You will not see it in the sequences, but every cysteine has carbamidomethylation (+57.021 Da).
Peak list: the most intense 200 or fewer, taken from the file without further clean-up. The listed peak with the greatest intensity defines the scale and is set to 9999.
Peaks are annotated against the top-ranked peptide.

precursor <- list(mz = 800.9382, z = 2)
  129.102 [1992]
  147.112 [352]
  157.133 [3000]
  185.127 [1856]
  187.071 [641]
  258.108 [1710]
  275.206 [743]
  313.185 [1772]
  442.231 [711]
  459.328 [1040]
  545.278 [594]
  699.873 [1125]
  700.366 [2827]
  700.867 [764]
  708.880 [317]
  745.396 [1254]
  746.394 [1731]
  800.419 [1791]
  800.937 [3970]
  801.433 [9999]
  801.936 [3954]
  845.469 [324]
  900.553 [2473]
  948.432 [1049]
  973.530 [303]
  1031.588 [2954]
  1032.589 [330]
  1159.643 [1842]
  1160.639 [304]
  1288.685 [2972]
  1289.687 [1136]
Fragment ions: 800.937 [parent^2], 157.133 [a2], 1288.685 [y11], 1031.588 [y9], 700.366 [y12-17^2], 900.553 [y8], 129.102 [y1-18], 185.127 [b2], 1159.643 [y10], 313.185 [b3], 258.108 [internal QE], 1289.687 [y11 M+1], 699.873 [y12-18^2], 459.328 [y4], 700.867 [y12-17^2 M+1], 275.206 [y2], 442.231 [b4], 147.112 [y1], 1032.589 [y9 M+1], 708.880 [y12^2], 1160.639 [y10 M+1]
Candidate: ALQEQMAQLEALKK [99%]
Elemental formula: C69H121N19O22S; Theoretical neutral mass: 1599.8654 Da; Share of listed intensity explained: 61%; Measured neutral mass: 1599.862 Da; Stretches of unproven order: A1-L2, A7-E10, A11-L12

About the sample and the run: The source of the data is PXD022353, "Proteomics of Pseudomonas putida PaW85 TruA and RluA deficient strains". Source species: Pseudomonas putida KT2440. Sample conditions: strain: PaW85 (KT2440 isogenic); material: whole cells; genotype: rluA deletion; medium: M9 glucose + casamino acids; time: mid-log phase. For digestion, trypsin was used. Acquisition instrument: LTQ Orbitrap XL.